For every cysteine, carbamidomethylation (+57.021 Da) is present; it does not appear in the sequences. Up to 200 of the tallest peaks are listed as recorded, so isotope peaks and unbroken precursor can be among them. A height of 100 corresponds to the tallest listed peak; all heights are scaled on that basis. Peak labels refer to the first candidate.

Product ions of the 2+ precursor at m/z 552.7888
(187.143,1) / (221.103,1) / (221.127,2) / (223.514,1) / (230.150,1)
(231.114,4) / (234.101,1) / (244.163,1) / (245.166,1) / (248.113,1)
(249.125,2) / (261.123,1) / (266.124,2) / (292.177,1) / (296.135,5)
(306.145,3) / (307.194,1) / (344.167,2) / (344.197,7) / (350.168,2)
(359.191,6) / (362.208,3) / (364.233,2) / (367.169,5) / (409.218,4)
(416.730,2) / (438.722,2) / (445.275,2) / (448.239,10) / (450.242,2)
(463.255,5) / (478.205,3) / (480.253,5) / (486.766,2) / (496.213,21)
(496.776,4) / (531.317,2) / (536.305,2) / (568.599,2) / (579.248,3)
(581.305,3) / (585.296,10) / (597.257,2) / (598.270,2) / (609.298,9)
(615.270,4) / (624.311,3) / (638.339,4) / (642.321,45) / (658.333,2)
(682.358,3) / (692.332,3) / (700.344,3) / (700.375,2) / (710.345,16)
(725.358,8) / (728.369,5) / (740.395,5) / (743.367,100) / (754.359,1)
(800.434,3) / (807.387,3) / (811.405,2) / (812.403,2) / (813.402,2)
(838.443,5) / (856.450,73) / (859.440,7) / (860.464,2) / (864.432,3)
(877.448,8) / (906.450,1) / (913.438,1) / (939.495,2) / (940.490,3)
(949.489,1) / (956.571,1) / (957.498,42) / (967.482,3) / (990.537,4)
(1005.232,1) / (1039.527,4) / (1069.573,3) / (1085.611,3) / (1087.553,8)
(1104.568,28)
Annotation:
y4: 448.239
y5: 585.296
y6: 642.321
y7: 743.367
y8: 856.450
y9: 957.498
b2: 249.125
b3: 362.208
b4: 463.255
b7: 728.369
y2-H2O: 230.150
y3-H2O: 359.191
y6-H2O: 624.311
y7-H2O: 725.358
y8-H2O: 838.443
y9-H2O: 939.495
b2-H2O: 231.114
b3-H2O: 344.197
a2: 221.127
a7: 700.375
parent: 1104.568
GHA internal: 266.124
TGH internal: 296.135
TGHA internal: 367.169
ITGH internal: 409.218
Proposed sequence: FTITGHAETK
Probability: 99%
Elemental formula: C49H77N13O16
Error: +1.7 ppm
Matched intensity: 66%
Bonds covered: 7 of 9
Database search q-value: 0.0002
Source protein: Transcription factor BTF3 (Btf3, Q64152)
Residues: 130-139
Observed mass: 1103.563 Da
Peptide ends: one end was not made by the enzyme
Stretches of unproven order: E8-K10

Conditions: Source species: Mus musculus. Experimental condition: treatment: proximity-dependent biotinylation of Lima1 interactors; extract: anti-biotin antibody enrichment of biotinylated peptides. Digested with trypsin. Tandem mass spectra were obtained on timsTOF Pro. Fragment m/z values are singly charged equivalents where a charge could be assigned, and as recorded otherwise.